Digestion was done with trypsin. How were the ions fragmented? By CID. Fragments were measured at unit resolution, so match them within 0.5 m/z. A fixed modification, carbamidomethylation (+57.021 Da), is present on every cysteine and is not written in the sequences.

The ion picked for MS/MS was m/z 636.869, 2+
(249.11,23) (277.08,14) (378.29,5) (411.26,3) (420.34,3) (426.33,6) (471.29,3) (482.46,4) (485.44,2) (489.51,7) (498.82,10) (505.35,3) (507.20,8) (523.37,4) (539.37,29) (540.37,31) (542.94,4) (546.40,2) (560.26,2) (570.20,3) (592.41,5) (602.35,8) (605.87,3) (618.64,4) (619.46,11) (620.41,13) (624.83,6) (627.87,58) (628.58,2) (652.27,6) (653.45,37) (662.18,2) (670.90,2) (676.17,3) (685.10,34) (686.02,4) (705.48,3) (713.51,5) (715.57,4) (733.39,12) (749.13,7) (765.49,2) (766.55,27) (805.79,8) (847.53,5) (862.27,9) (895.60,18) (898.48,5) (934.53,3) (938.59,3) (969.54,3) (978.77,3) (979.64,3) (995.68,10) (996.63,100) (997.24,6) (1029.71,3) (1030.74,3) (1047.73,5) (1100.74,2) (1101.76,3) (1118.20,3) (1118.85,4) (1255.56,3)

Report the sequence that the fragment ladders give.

From precursor m/z 636.869 and charge 2+, the neutral mass comes to 1271.723 Da.

The y ladder begins at 19.018 (water plus a proton) and is read from the C-terminus:
y? 426.33: +407.31 = unidentified residues
y? 540.37: +114.04 = N
y? 653.45: +113.08 = L/I
y? 766.55: +113.10 = L/I
y? 895.60: +129.05 = E
y? 996.63: +101.03 = T
Taking the last y ion from MH+ leaves 276.10 = a gap, perhaps E + F, or E + M(+15.99), or L/I + Y

The b series goes from the N-terminus, and its starting value is a proton (1.007):
b2 277.08: +276.07 = a gap, perhaps E + F, or E + M(+15.99), or L/I + Y
b3 378.29: +101.21 = T
b4 507.20: +128.91 = E
b5 620.41: +113.21 = L/I
b6 733.39: +112.98 = L/I
b7 847.53: +114.14 = N
b8 934.53: +87.00 = S
b9 1047.73: +113.20 = L/I
From the final b ion to the full peptide (MH+, water subtracted): 206.99 = unidentified residues

Partial sequence: <gap 276.07>TELLNSL<gap 206.99>. Each L may be isoleucine.

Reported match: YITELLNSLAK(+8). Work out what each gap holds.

276.07 Da is YI, whose residues add up to 276.147.
206.99 Da is AK(+8), whose residues add up to 207.146.
Total: 1271.722 Da calculated, 1271.723 Da from the precursor.

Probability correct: 0.99
Fragment ions:
249.11 → a2
277.08 → b2
378.29 → b3
426.33 → y4
498.82 → y9(2+)
507.20 → b4
523.37 → y5-NH3
540.37 → y5
592.41 → a5
602.35 → b5-H2O
620.41 → b5
627.87 → precursor-H2O(2+)
653.45 → y6
705.48 → a6
715.57 → b6-H2O
733.39 → b6
766.55 → y7
847.53 → b7
895.60 → y8
934.53 → b8
996.63 → y9
1029.71 → b9-H2O
1047.73 → b9
1100.74 → b10-H2O